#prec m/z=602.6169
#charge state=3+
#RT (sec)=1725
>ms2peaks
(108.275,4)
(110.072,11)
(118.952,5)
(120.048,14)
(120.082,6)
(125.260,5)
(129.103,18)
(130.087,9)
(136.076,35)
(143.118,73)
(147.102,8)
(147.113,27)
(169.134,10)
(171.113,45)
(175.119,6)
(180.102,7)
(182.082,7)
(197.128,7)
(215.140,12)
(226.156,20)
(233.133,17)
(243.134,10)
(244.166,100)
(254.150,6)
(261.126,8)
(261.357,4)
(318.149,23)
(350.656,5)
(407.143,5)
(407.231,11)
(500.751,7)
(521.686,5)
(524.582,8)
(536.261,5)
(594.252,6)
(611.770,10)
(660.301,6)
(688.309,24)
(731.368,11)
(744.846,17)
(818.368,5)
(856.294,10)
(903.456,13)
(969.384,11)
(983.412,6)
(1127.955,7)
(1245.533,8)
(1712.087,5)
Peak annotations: 147.11 = y1; 244.17 = y2; 407.23 = y3; 500.75 = y8^2+; 536.26 = y9^2+; 688.31 = y12^2+; 744.85 = y13^2+; 818.37 = y14^2+; 171.11 = b2; 318.15 = b3; 129.10 = y1-18; 130.09 = y1-17; 226.16 = y2-18; 731.37 = y6-18; 254.15 = b3-64; 143.12 = a2; 233.13 = int LM(ox)-28; 261.13 = int LM(ox); 110.07 = imm H; 136.08 = imm Y
Matches:
1. GLM(ox)LGSC(cam)AHNNDIYPK, 0.99
Modifications: oxidation on M3 and carbamidomethylation on C7
Formula: C76H120N22O25S2
Cleavages seen: 8 of 15
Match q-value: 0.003
Measured neutral mass: 1804.829 Da
Order not shown by the fragments: G1-L2, G5-C7, H9-I13

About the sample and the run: The protein sample was treated with trypsin for digestion. Instrument: Q Exactive HF; fragmentation: HCD.